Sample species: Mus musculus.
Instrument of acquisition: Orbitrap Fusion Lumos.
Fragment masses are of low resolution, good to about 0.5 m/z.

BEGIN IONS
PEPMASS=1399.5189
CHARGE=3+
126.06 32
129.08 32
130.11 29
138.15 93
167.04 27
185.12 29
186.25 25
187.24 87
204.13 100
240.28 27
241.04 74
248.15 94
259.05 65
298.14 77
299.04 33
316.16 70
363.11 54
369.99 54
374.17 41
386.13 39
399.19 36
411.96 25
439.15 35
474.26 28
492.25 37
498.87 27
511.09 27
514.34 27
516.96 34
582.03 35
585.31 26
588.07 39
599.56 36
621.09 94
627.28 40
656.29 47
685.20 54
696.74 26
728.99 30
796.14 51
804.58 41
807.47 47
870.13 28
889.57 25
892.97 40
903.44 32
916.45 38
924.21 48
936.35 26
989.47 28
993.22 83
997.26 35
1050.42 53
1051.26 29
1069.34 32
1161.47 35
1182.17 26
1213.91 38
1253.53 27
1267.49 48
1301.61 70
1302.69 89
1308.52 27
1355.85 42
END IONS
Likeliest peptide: not identified
Precursor neutral mass: 4195.535 Da